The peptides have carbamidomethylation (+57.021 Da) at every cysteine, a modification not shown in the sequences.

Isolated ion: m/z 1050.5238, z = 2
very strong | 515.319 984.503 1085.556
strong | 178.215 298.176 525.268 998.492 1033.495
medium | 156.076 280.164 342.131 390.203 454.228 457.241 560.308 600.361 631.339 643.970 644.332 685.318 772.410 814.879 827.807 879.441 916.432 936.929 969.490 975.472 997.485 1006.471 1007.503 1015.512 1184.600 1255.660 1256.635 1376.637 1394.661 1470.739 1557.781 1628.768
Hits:
#1 SPLSSASSQAVTPDEQPTLGK [high]
Mods: none | Formula: C88H146N24O35 | Monoisotopic mass: 2099.0382 Da | Precursor mass error: -2.5 ppm | Share of listed intensity explained: 53% | Bond coverage: 9 of 20 | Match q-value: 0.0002 | Protein's organism: Homo sapiens | Cleavage: one end was not made by the enzyme | Order taken from the database: S1-L3, S4-A6, S8-Q9, P13-D14, E15-Q16, P17-K21
Explained peaks:
- 984.503: y9
- 515.319: y5
- 1085.556: y10
- 998.492: b11-NH3
- 298.176: b3
- 525.268: b6-H2O
- 1255.660: y12
- 772.410: y7
- 454.228: b5-H2O
- 1015.512: b11
- 280.164: b3-H2O
- 1184.600: y11
- 1470.739: y14
- 997.485: b11-H2O
- 342.131: int(PDE)
- 916.432: b10
- 1557.781: y15

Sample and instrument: Source species: Homo sapiens. Recorded for this sample: material: retinal pigment epithelium, organelle-enriched fraction; clinical group: early AMD (Minnesota Grading System stage 2). Proteins were digested with trypsin. Acquired on Orbitrap Fusion Lumos.